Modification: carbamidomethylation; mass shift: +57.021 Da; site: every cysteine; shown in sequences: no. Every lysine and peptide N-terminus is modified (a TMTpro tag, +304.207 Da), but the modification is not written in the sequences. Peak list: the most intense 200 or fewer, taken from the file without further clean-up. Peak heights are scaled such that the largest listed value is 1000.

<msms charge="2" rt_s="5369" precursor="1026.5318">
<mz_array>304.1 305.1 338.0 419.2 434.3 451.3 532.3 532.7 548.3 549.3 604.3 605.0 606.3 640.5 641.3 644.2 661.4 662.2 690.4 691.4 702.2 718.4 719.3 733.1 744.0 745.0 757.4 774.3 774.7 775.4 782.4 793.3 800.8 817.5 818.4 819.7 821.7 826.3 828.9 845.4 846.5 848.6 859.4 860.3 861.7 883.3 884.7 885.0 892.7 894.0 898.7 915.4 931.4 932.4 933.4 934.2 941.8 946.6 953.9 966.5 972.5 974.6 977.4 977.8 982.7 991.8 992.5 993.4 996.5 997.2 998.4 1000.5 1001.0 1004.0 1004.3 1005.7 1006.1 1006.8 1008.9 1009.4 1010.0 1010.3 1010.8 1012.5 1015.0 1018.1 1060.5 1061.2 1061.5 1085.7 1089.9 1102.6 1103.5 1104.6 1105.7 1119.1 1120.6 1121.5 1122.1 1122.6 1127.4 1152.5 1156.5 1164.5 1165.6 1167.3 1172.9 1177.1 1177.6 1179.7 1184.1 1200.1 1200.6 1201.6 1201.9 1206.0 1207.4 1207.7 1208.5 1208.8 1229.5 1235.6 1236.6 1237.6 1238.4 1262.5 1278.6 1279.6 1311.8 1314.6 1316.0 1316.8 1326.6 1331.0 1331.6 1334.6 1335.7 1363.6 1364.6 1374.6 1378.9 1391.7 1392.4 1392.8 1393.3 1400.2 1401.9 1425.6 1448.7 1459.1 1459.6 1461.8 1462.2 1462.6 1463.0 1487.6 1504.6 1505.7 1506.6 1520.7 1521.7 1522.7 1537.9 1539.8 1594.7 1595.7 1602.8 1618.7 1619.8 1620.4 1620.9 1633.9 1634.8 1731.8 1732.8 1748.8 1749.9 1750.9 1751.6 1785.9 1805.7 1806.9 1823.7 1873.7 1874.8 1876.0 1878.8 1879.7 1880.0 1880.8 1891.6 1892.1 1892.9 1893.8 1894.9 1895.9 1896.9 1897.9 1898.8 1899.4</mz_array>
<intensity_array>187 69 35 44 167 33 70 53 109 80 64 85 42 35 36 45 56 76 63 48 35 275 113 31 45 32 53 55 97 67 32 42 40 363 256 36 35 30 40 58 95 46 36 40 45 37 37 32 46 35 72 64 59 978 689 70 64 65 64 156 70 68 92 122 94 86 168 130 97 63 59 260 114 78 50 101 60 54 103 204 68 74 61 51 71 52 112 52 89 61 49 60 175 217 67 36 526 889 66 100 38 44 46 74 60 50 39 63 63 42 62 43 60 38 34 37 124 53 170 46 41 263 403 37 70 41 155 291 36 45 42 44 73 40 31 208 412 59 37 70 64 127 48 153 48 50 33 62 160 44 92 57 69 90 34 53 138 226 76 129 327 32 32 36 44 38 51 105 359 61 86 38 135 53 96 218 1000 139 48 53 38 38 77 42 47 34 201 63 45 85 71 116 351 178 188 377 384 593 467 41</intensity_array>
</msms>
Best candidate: ENGLVDQFALELDER
How sure: very strong
Mods: only the fixed ones
Calculated mass: 2051.0496 Da
Share of listed intensity explained: 26%
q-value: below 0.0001
From protein: Glutamate synthase [NADPH] small chain (KY5_2000c, A0A291Q648)
Observed mass: 2051.049 Da
Peak annotations: 304.1 [y2], 419.2 [y3], 434.3 [b1], 532.3 [y4], 548.3 [b2], 661.4 [y5], 690.4 [a4], 718.4 [b4], 719.3 [b4+i], 817.5 [b5], 845.4 [y7], 915.4 [b6-17], 932.4 [b6], 933.4 [b6+i], 992.5 [y8], 993.4 [y8+i], 1060.5 [b7], 1102.6 [y9-18], 1103.5 [y9-17], 1120.6 [y9], 1207.7 [b8], 1235.6 [y10], 1278.6 [b9], 1334.6 [y11], 1391.7 [b10], 1504.6 [y13], 1520.7 [b11], 1618.7 [y14], 1633.9 [b12], 1731.8 [b13-17], 1748.8 [b13]

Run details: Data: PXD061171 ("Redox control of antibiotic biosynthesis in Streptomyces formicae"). The sample was prepared from Streptomyces formicae. Experimental condition: material: whole-cell biomass; medium: SFM agar; time: 5 days growth. The protease here was trypsin. Instrument = Orbitrap Eclipse; fragmentation = CID. Fragment tolerance: 0.5 m/z.